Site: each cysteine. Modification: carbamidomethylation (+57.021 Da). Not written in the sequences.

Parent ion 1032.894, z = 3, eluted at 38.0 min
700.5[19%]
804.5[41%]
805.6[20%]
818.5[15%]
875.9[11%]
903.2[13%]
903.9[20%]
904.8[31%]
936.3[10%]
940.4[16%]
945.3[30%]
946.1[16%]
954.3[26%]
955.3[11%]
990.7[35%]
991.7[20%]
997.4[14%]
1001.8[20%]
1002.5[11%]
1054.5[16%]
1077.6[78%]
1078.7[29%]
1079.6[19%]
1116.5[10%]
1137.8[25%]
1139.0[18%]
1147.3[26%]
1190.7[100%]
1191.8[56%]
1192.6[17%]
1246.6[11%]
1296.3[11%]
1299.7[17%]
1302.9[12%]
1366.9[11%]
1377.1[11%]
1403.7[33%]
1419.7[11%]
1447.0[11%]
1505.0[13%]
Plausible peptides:
- ESPLPHLVESLDQFTGGVISSVSELQSLK (0.90)
Chemical formula: C137H222N34O47
Theoretical neutral mass: 3095.6027 Da
Cleavages seen: 9 of 28
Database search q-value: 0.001
Protein: Midasin (Mdn1, A2ANY6)
Species: Mus musculus
Ion assignments: 804.5 (y7); 990.7 (y9); 1077.6 (y10); 1190.7 (y11); 1403.7 (y14); 1505.0 (y15); 1002.5 (b9); 875.9 (b16++); 904.8 (b17++); 954.3 (b18++); 1054.5 (b20++); 1147.3 (b22++); 700.5 (y6-NH3); 1299.7 (b12-H2O); 945.3 (b18-H2O++); 1001.8 (b19-H2O++); 1302.9 (b25-H2O++); 1366.9 (b26-H2O++); 805.6 (y7 isotope); 991.7 (y9 isotope); 1078.7 (y10 isotope); 1191.8 (y11 isotope)

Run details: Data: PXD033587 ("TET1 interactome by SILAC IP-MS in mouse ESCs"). The biological material was derived from Mus musculus. The study asks whether TET1 has catalytic activity-independent functions at bivalent genes in mouse embryonic stem cells by mapping its protein interactome. FLAG-tagged TET1 immunoprecipitates were compared with empty-vector immunoprecipitates by SILAC, in two label-swapped biological replicates. Conditions of this sample: material: embryonic stem cells; silac mix: empty vector IP (light) vs Tet1 FLAG IP (heavy). The peptides come from proteins digested with trypsin. Spectra from LTQ Orbitrap Velos, fragmentation method CID. Fragment tolerance: 0.5 m/z.